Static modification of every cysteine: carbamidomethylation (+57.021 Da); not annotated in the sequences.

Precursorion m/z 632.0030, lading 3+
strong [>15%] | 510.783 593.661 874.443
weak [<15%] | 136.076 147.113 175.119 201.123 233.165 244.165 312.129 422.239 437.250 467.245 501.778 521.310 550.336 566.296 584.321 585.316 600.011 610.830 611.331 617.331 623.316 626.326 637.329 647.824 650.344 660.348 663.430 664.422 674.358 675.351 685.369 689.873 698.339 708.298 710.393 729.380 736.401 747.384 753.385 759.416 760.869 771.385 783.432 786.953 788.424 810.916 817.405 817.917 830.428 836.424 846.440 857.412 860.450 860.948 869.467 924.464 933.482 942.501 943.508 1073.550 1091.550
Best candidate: N(+0.98)GRFALVDQRVAEYVR, 0.99
Modified residues: deamidation on N1 | Formula: C83H132N26O25 | Calculated mass: 1892.9857 Da | Precursor error: +0.8 ppm | Explained intensity: 69% | Protein match: Pogo transposable element with KRAB domain (POGK, Q9P215) | Organism: Homo sapiens | Measured neutral mass: 1892.987 Da | Order not shown by the fragments: G2-R3, F4-L6, Q9-R10
Annotation: 510.78: y8(2+), 874.44: b8, 593.66: y15(3+), 759.42: b7, 175.12: y1, 626.33: precursor-NH3(3+), 783.43: y13(2+), 501.78: y8-H2O(2+), 136.08: immonium Y, 736.40: y6, 637.33: y5, 857.41: b8-NH3, 660.35: b6, 437.25: y3, 566.30: y4, 729.38: b13(2+), 810.92: b14(2+), 860.95: b15(2+) M+1, 312.13: b3-NH3, 860.45: b15(2+)

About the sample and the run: Organism(s): Homo sapiens. Experimental condition: strain: U2OS; treatment: hydroxyurea; time: 24 h; extract: His10-SUMO-2 conjugate purification (denaturing). Protein digestion was performed with trypsin. Fragmentation by HCD.